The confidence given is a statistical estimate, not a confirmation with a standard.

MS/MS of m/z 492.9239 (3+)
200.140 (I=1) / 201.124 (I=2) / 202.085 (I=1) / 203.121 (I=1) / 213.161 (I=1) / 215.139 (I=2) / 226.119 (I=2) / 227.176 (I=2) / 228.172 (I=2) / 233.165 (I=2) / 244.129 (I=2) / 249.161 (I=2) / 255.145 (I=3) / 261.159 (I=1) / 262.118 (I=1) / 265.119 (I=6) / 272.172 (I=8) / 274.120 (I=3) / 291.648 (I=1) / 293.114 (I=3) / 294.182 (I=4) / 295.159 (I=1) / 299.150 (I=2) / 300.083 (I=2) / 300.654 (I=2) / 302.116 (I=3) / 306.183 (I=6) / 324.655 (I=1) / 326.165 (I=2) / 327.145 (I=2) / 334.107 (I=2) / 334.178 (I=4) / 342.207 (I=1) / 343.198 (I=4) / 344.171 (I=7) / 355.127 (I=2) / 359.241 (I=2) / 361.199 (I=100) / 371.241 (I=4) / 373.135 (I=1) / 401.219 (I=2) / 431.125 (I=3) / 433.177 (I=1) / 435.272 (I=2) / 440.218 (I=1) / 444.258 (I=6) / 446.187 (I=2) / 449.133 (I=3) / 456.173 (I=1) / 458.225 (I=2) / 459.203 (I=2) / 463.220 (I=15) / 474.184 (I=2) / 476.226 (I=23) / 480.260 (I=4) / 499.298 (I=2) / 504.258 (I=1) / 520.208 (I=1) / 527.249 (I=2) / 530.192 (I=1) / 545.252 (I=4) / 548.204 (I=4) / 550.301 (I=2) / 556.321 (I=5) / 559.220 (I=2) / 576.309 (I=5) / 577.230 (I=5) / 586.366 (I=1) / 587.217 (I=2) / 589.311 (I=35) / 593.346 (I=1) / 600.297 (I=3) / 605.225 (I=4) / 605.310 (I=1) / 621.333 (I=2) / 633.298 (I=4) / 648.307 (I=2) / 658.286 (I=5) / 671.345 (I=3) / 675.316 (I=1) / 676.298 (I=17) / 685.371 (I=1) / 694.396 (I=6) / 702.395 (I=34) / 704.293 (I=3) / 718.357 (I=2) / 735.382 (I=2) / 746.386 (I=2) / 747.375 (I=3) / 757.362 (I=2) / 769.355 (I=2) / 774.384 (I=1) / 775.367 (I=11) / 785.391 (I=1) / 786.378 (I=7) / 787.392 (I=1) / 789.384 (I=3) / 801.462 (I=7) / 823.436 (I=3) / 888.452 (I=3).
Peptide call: VKDN[+0.9840]SMVIIDWR - 98%
Molecular formula: C65H105N17O20S; Precursor mass error: +3.8 ppm; Share of listed intensity explained: 60%; Bond coverage: 9 of 11; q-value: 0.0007; Precursor neutral mass: 1475.750 Da; Residues whose order the peaks leave open: V1-K2, W11-R12
Marked peaks: y2 = 361.20, y3 = 476.23, y4 = 589.31, y4++ = 295.16, y5 = 702.40, y6 = 801.46, b2 = 228.17, b3 = 343.20, b4 = 458.23, b5 = 545.25, b6 = 676.30, b7 = 775.37, b8 = 888.45, y2-NH3 = 344.17, y3-NH3 = 459.20, y5-NH3 = 685.37, b4-H2O = 440.22, b5-H2O = 527.25, b6-H2O = 658.29, b7-H2O = 757.36, a6 = 648.31, a7 = 747.38, VI internal = 213.16, II internal = 227.18, KD internal = 244.13, DW-CO internal = 274.12, DW internal = 302.12, N[+0.9840]SM internal = 334.11, N[+0.9840]SMV internal = 433.18, KDN[+0.9840]S internal = 446.19, DN[+0.9840]SM internal = 449.13

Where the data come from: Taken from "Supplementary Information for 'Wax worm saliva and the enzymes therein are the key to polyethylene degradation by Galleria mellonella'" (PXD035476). The biological source of the sample is Galleria mellonella. Sample conditions: material: saliva; time: larva; medium: beeswax. Digestion of the proteins employed trypsin. Analysis was carried out on Q Exactive HF.